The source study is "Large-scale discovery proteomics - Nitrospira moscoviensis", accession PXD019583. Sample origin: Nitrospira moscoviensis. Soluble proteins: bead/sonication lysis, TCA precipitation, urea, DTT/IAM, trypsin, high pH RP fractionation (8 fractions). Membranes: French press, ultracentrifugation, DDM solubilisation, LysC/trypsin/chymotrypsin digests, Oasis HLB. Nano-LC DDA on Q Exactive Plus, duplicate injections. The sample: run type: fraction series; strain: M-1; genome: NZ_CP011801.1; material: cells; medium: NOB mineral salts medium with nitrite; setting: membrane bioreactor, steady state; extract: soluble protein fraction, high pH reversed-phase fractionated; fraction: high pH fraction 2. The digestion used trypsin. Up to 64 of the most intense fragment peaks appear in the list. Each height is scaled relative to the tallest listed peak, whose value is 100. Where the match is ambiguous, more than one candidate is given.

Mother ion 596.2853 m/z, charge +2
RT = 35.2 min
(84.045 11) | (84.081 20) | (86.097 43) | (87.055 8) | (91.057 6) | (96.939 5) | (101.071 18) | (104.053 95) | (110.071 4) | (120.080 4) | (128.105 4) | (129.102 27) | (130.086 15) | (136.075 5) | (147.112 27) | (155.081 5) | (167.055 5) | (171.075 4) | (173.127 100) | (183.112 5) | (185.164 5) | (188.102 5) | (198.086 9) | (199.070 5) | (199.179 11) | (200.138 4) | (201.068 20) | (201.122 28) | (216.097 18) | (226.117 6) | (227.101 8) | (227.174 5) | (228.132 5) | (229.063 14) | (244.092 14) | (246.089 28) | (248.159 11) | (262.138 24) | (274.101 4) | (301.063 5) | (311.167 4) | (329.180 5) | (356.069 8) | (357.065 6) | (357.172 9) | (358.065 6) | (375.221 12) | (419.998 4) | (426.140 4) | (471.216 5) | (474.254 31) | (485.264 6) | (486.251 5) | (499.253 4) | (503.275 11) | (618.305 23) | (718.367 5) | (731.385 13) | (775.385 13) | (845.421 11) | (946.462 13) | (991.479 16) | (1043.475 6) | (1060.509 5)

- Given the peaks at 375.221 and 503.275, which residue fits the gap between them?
  The distance between the peaks is 128.054, which fits the residue mass of glutamine (Q), 128.059.

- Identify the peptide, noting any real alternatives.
  MNTNIDQIDK, 99%

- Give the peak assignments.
  * 84.045 = immonium Q-NH3
* 84.081 = immonium K-NH3
* 86.097 = immonium L/I
* 87.055 = immonium N
* 101.071 = immonium Q
* 104.053 = immonium M
* 129.102 = y(1)-H2O
* 130.086 = y(1)-NH3
* 147.112 = y(1)
* 229.063 = b(2)-NH3
* 246.089 = b(2)
* 262.138 = y(2)
* 311.167 = int. TNI-H2O
* 329.180 = int. TNI
* 357.172 = int. IDQ
* 375.221 = y(3)
* 471.216 = int. NIDQ
* 485.264 = y(4)-H2O
* 486.251 = y(4)-NH3
* 503.275 = y(4)
* 618.305 = y(5)
* 731.385 = y(6)
* 845.421 = y(7)
* 946.462 = y(8)
* 1043.475 = y(9)-NH3
* 1060.509 = y(9)